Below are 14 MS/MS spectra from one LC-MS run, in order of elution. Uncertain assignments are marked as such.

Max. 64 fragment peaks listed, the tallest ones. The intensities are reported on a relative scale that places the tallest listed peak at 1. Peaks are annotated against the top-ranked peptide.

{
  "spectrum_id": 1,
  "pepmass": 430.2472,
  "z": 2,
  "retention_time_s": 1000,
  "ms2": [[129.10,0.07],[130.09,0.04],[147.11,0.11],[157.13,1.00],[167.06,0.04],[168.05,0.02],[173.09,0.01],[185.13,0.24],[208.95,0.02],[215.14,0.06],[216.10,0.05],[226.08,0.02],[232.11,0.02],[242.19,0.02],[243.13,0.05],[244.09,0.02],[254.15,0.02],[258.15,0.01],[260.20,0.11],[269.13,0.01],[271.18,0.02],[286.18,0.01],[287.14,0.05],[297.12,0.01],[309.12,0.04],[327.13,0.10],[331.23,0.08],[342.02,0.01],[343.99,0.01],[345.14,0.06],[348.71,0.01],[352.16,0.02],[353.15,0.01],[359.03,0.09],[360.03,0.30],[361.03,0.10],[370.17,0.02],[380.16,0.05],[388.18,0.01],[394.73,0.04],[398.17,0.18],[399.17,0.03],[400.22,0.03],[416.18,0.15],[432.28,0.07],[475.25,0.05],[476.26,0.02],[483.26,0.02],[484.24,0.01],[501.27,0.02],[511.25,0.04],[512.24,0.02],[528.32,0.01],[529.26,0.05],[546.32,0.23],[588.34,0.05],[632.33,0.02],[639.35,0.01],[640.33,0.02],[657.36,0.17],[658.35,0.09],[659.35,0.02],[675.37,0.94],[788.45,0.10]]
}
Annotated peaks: y1 +K at 147.11, y2 +I at 260.20, y3 +A at 331.23, y4 +T at 432.28, y5 +N at 546.32, y6 +E at 675.37, y7 +L at 788.45, y7++ at 394.73, b2 +AL at 185.13, b5 +ENT at 529.26, y1-H2O at 129.10, y1-NH3 at 130.09, y2-H2O at 242.19, y6-H2O at 657.36, b5-H2O at 511.25, b5-NH3 at 512.24, a2 at 157.13, a3 at 286.18, a5 at 501.27, int(TA) at 173.09, int(LE-CO) at 215.14, int(NT) at 216.10, int(EN-H2O) at 226.08, int(LE) at 243.13, int(EN) at 244.09, int(NTA-H2O) at 269.13, int(NTA) at 287.14, int(ENT-H2O) at 327.13, int(ENT) at 345.14, int(NTAI) at 400.22, int(ENTA) at 416.18
Peptide: ALENTAIK 99%
Bonds covered: 7 of 7

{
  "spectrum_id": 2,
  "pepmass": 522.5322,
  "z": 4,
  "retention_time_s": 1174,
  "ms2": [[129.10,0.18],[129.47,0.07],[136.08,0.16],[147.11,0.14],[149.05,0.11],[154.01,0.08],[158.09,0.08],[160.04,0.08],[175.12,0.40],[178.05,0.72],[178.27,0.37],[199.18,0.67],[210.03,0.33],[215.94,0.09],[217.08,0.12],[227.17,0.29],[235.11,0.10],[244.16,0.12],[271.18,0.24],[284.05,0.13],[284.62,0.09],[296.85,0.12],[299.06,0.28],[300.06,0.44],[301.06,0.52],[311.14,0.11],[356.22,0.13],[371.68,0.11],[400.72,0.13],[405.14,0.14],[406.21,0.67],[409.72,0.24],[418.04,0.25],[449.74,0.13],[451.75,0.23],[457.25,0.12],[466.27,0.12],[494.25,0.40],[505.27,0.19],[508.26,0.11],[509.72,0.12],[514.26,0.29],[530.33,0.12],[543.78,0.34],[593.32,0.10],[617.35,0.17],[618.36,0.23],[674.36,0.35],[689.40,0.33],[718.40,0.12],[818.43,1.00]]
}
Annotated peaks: y1 +K at 147.11, y2 +P at 244.16, y5 +ASK at 530.33, y6 +S at 617.35, y7 +T at 718.40, y9++ +PS at 451.75, b8++ at 494.25, b9++ +V at 543.78, b10++ +V at 593.32, y1-H2O at 129.10, imm. Y at 136.08
Peptide: KTHYLTQDVVPSTSASKPK 90%
Bonds covered: 8 of 18

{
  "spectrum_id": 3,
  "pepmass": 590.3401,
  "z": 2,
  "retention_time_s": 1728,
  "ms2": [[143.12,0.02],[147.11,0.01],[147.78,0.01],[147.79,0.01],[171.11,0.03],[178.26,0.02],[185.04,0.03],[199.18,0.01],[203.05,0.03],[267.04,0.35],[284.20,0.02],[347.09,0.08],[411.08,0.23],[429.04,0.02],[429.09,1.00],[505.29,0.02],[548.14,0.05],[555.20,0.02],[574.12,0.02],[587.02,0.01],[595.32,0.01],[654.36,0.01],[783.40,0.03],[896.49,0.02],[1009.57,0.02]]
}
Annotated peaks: y1 +K at 147.11, y5 at 654.36, y6 +E at 783.40, y7 +L at 896.49, y8 +L at 1009.57, y8++ at 505.29, b2 +AV at 171.11, b3 +L at 284.20, a2 at 143.12
Peptide: AVLLEQHLEK 90%
Bonds covered: 5 of 9

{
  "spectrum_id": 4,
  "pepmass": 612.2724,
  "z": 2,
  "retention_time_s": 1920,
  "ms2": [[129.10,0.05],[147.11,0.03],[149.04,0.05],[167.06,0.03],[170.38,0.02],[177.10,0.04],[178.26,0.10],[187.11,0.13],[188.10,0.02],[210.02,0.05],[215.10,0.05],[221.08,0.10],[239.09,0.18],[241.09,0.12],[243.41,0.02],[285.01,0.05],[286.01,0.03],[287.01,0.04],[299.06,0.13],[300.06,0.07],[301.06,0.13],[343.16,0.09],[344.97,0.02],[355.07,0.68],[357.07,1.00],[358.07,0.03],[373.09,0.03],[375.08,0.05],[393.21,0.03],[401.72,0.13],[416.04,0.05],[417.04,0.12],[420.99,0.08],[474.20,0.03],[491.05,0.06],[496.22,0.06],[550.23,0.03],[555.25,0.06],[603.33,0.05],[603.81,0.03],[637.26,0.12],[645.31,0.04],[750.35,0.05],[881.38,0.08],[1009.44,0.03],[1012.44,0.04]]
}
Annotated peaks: y1 +K at 147.11, y5 at 550.23, y6 +S at 637.26, y7 +I at 750.35, y8 +M at 881.38, y9 +Q at 1009.44, b2 +DV at 215.10, b3 +Q at 343.16, b4 +M at 474.20, y1-H2O at 129.10, y9-H2O++ at 496.22, a2 at 187.11
Peptide: DVQMISC(cam)GADK 99%
Bonds covered: 6 of 10

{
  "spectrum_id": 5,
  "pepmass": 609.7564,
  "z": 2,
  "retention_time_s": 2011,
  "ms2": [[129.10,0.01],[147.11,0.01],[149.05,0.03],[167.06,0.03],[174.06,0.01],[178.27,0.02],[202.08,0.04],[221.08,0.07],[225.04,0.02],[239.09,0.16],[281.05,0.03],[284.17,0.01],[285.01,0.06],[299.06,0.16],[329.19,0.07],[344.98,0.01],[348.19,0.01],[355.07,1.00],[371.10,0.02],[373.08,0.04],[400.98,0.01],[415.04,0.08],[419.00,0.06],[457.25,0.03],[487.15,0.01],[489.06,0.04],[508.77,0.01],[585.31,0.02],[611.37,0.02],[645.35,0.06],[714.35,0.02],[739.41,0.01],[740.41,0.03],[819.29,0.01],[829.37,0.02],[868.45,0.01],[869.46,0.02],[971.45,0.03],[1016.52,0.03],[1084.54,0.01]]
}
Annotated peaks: y3 +PGR at 329.19, y5 +GA at 457.25, y6 +Q at 585.31, y7 +E at 714.35, y8 +D at 829.37, b1 +(ac)-M at 174.06, b7 at 819.29, b4-H2O at 487.15
Peptide: (ac)-MDTDEQGAPGR 90%
Bonds covered: 7 of 10

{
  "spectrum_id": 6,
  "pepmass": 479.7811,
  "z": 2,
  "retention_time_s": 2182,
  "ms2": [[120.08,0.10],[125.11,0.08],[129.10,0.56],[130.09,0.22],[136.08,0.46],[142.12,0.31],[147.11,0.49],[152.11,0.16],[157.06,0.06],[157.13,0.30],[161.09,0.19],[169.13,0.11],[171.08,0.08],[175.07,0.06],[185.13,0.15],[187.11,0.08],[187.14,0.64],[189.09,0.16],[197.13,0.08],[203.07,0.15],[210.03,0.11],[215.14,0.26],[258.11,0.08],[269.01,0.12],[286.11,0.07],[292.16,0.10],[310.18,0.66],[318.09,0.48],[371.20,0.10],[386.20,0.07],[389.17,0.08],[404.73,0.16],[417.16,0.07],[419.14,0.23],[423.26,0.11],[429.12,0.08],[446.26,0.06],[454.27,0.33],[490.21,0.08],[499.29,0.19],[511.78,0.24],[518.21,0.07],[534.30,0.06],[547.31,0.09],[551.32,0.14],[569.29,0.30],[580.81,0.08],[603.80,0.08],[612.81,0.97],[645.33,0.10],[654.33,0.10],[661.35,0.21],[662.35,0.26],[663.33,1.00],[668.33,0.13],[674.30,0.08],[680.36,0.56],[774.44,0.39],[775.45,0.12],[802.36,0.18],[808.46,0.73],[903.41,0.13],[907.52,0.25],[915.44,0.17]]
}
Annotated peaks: y1 +K at 147.11, y4 +GLE at 446.26, y5 +T at 547.31, y6 +N at 661.35, y7 +L at 774.44, b2 +AL at 185.13, y1-H2O at 129.10, y1-NH3 at 130.09, a2 at 157.13
Peptide: ALLNTGLEK 90%
Bonds covered: 5 of 8

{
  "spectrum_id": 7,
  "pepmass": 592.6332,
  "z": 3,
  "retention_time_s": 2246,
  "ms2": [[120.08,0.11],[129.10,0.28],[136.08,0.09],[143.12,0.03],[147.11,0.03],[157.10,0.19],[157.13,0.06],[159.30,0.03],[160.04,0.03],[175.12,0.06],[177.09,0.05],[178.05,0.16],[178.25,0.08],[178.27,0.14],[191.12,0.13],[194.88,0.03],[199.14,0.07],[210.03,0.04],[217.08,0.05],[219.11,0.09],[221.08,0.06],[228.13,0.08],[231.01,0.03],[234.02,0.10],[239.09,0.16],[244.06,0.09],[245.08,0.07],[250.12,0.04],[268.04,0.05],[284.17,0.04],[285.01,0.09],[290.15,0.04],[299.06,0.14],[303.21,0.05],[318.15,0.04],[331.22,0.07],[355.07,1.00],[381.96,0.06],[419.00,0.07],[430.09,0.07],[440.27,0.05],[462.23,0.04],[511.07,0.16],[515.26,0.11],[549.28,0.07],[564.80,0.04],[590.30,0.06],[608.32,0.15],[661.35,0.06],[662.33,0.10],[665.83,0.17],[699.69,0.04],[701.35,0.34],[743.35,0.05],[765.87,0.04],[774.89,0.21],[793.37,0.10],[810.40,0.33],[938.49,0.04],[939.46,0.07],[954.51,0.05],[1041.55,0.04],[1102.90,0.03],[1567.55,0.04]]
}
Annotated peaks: y1 +K at 147.11, y2 +R at 303.21, y3 +H at 440.27, y9++ at 564.80, y10++ +S at 608.32, y11++ +D at 665.83, y12++ +A at 701.35, y13++ +F at 774.89, y14++ +A at 810.40, b2 +GV at 157.10, b3 +A at 228.13, y13-H2O++ at 765.87, a2 at 129.10, int(AFA) at 290.15, int(SWQL) at 515.26, imm. F at 120.08
Peptide: GVAFADSSSSWQLHRK 99%
Bonds covered: 9 of 15

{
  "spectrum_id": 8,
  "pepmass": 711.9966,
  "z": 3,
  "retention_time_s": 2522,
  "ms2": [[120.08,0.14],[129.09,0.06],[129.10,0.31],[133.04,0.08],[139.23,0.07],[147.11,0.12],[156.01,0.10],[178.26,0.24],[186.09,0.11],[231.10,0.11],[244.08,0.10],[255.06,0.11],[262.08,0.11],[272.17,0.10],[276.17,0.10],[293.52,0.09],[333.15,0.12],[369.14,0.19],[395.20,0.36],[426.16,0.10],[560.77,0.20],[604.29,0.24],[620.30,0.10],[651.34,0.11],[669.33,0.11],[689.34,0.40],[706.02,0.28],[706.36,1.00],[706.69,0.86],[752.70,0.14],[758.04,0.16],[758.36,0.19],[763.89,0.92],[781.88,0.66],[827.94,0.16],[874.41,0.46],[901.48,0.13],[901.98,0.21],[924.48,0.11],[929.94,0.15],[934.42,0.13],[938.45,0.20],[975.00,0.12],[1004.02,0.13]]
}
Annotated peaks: y3 +YGR at 395.20, y9++ at 560.77, y10++ +S at 604.29, y12++ +GL at 689.34, y14++ +GQ at 781.88, y16++ +GQ at 874.41, y17++ +Q at 938.45, y17-NH3++ at 929.94, b3-H2O at 369.14, b4-H2O at 426.16, a2 at 231.10
Peptide: EEQGQGQGLSPERVEDYGR 90%
Bonds covered: 7 of 18

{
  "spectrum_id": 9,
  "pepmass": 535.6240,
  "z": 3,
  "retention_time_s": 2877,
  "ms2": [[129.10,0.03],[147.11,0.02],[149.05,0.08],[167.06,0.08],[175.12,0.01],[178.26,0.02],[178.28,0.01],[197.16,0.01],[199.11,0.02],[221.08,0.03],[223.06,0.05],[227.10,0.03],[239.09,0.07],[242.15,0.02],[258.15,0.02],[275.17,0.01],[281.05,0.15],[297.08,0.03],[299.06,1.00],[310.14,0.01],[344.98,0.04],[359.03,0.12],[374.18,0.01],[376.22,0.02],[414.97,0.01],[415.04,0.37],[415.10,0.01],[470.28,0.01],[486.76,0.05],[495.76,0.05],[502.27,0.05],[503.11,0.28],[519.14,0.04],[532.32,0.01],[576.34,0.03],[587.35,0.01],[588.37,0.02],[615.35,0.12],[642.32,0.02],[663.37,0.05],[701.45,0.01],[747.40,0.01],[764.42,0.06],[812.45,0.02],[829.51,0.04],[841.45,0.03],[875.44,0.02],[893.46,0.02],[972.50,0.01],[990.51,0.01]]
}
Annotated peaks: y1 +K at 147.11, y2 +Q at 275.17, y3 +T at 376.22, y5 +SL at 576.34, y6 +S at 663.37, y7 +T at 764.42, y8 +E at 893.46, y9 +P at 990.51, y9++ at 495.76, b4 at 502.27, b5 +L at 615.35, b7 +PE at 841.45, y1-H2O at 129.10, y2-NH3 at 258.15, y8-H2O at 875.44, y9-H2O at 972.50, y9-H2O++ at 486.76, a5 at 587.35
Peptide: KMELLPETSSLTQK 99%
Bonds covered: 9 of 13

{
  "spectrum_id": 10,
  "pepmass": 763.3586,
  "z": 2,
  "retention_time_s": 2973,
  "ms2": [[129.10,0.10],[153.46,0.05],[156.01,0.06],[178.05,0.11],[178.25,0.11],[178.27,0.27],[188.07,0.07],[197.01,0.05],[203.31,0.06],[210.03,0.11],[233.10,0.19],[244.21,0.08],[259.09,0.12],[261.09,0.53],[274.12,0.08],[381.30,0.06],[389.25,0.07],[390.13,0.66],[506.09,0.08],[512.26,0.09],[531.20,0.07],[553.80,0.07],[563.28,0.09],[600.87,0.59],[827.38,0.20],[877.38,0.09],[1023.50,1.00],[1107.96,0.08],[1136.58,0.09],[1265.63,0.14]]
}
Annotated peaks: y7 at 827.38, y9 +PV at 1023.50, y9++ at 512.26, y10 +L at 1136.58, y11 +E at 1265.63, b2 +ME at 261.09, b3 +E at 390.13, y1-H2O at 129.10, a2 at 233.10, int(EE) at 259.09
Peptide: MEELPVYTSEAEK 90%
Bonds covered: 4 of 12

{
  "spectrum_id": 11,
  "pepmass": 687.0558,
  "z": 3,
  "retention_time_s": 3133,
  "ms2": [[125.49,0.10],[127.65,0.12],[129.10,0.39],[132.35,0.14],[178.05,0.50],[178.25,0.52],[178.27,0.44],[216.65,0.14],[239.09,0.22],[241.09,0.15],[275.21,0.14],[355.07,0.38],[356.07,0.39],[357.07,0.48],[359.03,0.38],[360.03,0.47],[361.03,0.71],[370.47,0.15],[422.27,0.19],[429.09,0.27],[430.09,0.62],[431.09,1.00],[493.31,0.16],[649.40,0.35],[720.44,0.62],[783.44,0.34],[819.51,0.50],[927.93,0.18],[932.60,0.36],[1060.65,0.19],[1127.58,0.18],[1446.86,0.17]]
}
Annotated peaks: y2 +KK at 275.21, y3 +F at 422.27, y4 +A at 493.31, y6 +GV at 649.40, y7 +A at 720.44, y8 +V at 819.51, y9 +L at 932.60, y10 +Q at 1060.65, b8 at 783.44, b11 +ESQ at 1127.58, y1-H2O at 129.10
Peptide: KVQGGALEESQLVAGVAFKK 90%
Bonds covered: 9 of 19

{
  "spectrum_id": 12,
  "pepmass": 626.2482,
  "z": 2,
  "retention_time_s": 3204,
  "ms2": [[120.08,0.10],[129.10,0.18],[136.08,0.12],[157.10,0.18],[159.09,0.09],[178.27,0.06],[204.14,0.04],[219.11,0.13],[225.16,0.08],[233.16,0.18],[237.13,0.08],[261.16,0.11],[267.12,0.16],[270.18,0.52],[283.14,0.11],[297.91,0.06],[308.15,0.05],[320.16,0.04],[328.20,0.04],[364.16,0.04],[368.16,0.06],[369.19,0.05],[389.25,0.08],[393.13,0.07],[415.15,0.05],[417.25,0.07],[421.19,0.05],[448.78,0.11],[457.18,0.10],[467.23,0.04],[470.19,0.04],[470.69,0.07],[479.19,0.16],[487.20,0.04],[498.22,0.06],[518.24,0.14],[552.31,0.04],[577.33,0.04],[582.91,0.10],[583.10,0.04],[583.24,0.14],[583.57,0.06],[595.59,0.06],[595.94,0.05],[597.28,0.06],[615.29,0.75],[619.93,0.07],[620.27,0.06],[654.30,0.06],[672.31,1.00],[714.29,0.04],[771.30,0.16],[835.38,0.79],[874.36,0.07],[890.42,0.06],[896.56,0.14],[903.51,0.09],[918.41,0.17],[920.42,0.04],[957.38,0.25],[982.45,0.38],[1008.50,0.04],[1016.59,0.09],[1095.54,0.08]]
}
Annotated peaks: y3 +C(cam)YR at 498.22, y5 +TD at 714.29, y6 +G at 771.30, y7 +W at 957.38, y7++ at 479.19, y7-H2O++ at 470.19, y7-NH3++ at 470.69, a2 at 267.12, imm. Y at 136.08, imm. W at 159.09
Peptide: YMWGTDC(cam)YR 90%
Bonds covered: 4 of 8
Probably co-isolated: GVLFYGPPGC(cam)GK/2 at m/z 626.31, with b2 at 157.10, y2 at 204.14, b3 at 270.18, y3 at 364.16, b4 at 417.25, y5 at 518.24, y6 at 615.29, y7 at 672.31, y8 at 835.38

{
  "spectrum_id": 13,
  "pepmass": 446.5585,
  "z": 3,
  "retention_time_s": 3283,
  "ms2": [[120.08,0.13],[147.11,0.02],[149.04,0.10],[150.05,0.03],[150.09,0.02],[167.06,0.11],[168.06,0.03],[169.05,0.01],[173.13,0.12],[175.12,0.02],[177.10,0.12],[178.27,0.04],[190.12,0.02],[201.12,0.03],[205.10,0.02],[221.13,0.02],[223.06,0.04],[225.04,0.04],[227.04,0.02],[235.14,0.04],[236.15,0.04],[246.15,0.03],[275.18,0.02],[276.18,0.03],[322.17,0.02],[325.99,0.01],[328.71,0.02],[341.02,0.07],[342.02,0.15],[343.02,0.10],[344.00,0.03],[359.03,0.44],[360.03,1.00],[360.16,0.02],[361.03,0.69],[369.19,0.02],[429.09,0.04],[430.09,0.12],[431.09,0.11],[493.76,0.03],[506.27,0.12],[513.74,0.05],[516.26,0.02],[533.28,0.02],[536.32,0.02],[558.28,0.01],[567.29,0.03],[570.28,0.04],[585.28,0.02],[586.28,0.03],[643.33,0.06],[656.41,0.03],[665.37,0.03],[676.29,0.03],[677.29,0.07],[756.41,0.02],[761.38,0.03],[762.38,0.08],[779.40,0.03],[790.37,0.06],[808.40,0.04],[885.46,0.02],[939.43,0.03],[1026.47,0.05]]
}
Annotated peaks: y1 +R at 175.12, y2 +A at 246.15, y4 +PY at 506.27, y5 +H at 643.33, y5++ at 322.17, y6 +I at 756.41, y7 +E at 885.46, y8++ +T at 493.76, y9++ +F at 567.29, b2 +GF at 205.10, y9-H2O++ at 558.28, a2 at 177.10, imm. F at 120.08
Peptide: GFFTEIHPYAR 90%
Bonds covered: 8 of 10

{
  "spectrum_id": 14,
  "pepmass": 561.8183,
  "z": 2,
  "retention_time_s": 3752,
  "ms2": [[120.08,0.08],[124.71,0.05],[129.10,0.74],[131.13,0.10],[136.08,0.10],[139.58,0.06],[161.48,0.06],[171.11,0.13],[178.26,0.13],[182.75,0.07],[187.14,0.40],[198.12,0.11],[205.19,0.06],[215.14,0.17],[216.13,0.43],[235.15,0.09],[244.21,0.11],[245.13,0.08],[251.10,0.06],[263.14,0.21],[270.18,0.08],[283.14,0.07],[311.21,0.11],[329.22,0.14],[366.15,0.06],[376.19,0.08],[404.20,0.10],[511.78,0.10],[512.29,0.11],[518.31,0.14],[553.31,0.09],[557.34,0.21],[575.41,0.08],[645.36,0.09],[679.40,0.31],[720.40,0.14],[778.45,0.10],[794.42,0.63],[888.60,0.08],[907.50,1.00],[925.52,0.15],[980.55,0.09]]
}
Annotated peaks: y6 at 794.42, y7 +I at 907.50, b2 +KS at 216.13, b3 +I at 329.22, b2-H2O at 198.12, b3-H2O at 311.21, p-NH3++ at 553.31, imm. F at 120.08
Peptide: KSIFQKSER 65%; another sequence or form 35%

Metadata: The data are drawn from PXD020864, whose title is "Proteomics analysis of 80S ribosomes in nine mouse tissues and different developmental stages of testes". Sample source (organism): Mus musculus. The study profiles the protein composition of 80S monosomes purified from nine adult mouse tissues to look for tissue-specific ribosome heterogeneity. It also profiles testes at 1, 2, 3 and 4 weeks after birth to follow ribosome composition during testis development. Proteins were subjected to digestion with trypsin. Mass spectrometer Orbitrap Fusion Lumos, fragmentation HCD.